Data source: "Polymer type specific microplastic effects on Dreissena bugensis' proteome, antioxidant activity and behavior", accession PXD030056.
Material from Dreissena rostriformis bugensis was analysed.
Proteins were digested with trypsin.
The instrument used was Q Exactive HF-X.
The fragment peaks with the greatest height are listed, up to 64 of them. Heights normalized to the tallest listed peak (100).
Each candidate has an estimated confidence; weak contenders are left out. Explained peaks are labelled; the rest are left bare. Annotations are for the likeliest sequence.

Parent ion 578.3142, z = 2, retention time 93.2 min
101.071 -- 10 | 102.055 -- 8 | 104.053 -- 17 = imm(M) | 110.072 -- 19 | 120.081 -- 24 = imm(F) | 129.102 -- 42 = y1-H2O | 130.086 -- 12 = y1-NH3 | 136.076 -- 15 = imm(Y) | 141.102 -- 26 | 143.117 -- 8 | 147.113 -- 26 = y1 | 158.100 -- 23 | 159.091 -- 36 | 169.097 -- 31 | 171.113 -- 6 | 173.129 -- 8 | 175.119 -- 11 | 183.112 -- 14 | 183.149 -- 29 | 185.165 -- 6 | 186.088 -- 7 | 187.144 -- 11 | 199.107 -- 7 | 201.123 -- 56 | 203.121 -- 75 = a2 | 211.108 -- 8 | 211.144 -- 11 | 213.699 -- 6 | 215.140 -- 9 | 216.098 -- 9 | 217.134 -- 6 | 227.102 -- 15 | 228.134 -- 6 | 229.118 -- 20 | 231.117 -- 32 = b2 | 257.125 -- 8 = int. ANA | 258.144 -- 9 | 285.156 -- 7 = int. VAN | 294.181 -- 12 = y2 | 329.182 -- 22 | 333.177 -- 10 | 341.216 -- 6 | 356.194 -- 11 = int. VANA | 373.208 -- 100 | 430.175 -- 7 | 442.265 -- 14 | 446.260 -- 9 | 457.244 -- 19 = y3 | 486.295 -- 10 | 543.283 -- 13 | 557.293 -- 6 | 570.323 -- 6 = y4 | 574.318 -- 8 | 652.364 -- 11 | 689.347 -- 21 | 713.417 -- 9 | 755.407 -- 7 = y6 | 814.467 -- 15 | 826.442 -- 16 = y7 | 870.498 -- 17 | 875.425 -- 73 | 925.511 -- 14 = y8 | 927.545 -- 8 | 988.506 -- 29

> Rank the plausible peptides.
MVVANAIYFK (confidence 0.99)
Likely also present: EVLTNLIPEK (2+, m/z 578.33): b2 229.118, y3 373.208, b5 557.293, y6 713.417, y7 814.467, y8 927.545